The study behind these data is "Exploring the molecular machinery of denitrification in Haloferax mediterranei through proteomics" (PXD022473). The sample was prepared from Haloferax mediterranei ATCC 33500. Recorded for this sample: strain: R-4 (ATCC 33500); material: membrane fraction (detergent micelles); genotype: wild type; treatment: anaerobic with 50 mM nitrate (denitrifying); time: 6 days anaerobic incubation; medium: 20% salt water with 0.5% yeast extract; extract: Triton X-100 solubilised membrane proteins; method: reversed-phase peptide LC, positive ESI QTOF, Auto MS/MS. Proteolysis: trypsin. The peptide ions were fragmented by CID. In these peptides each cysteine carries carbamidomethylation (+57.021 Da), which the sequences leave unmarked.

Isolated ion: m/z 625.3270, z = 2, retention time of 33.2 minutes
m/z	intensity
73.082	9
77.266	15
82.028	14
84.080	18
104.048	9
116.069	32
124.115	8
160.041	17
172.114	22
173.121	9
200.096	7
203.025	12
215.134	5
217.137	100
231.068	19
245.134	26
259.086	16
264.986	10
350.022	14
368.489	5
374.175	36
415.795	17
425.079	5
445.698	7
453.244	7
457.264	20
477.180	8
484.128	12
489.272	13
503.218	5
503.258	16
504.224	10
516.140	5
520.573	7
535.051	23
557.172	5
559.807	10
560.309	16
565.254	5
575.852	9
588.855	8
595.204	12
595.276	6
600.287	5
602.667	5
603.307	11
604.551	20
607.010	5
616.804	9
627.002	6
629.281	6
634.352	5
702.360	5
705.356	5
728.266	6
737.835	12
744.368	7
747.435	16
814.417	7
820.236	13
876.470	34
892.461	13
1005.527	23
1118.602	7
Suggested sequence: MLEEIETTKR
Estimated confidence: confident
Elemental formula: C52H92N14O19S | Error: +0.8 ppm | Intensity explained: 36% | Backbone bonds with an ion: 5 of 9 | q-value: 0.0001 | Protein: A-type ATP synthase subunit D (atpD, I3R1D4) | Residues: 155-164 | Precursor neutral mass: 1248.639 Da | Stretches of unproven order: E6-R10
Peaks accounted for: 634.35 -> y(5), 747.44 -> y(6), 876.47 -> y(7), 1005.53 -> y(8), 503.26 -> y(8)²⁺, 1118.60 -> y(9), 559.81 -> y(9)²⁺, 245.13 -> b(2), 374.18 -> b(3), 503.22 -> b(4), 217.14 -> a(2), 616.80 -> parent-NH3²⁺, 84.08 -> imm K-NH3